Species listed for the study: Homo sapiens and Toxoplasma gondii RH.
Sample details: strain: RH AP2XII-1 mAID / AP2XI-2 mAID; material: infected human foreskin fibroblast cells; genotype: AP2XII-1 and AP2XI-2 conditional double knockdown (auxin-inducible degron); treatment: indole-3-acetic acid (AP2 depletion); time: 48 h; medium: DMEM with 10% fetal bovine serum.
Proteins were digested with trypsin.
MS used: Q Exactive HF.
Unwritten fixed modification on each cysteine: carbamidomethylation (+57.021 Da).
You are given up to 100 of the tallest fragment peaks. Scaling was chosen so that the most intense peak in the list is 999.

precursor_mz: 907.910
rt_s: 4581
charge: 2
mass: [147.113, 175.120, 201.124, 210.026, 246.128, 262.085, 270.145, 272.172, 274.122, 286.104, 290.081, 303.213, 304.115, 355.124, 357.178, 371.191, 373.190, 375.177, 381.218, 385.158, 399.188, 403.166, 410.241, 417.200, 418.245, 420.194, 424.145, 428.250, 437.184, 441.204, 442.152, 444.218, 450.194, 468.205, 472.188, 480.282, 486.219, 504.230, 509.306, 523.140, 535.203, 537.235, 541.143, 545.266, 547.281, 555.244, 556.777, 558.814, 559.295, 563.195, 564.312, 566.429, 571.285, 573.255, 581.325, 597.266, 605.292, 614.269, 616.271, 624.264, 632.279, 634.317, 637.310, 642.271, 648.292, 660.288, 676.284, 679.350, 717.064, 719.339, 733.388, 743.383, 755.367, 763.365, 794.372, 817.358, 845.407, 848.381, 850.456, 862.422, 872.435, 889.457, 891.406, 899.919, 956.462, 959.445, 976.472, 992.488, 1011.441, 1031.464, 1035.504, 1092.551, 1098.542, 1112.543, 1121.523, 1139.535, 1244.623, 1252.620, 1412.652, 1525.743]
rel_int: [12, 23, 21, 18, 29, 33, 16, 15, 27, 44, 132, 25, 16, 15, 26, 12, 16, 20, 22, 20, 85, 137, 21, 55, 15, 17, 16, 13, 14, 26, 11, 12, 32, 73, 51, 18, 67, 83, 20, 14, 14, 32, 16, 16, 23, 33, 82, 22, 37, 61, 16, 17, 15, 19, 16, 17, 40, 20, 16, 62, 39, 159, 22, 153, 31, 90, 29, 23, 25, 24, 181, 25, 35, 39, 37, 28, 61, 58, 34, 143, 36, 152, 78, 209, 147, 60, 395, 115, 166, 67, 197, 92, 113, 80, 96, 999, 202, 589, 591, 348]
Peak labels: 1139.535 = y9; 1412.652 = y11; 1252.620 = y10; 976.472 = y8; 1525.743 = y12; 733.388 = y6; 634.317 = y5; 862.422 = y7; 403.166 = b3; 290.081 = b2; 1121.523 = y9-H2O; 845.407 = y7-NH3; 563.195 = b4; 959.445 = y8-NH3; 763.365 = y12++; 262.085 = a2; 246.128 = internal LC-CO; 676.284 = b5; 274.122 = internal LC; 303.213 = y2; 547.281 = y4; 375.177 = a3; 385.158 = b3-H2O; 418.245 = y3; 535.203 = a4; 437.184 = internal CLY; 147.113 = y1
Match: CELCLYNEVSEDRK [very high, 99%]
PTMs: only the fixed ones
Theoretical neutral mass: 1813.7975 Da
Matched intensity: 54%
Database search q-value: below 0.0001
Protein: Putative transmembrane protein (BN1205_098700, B9PIN1)
Organism: Toxoplasma gondii
Stretches of unproven order: C1-E2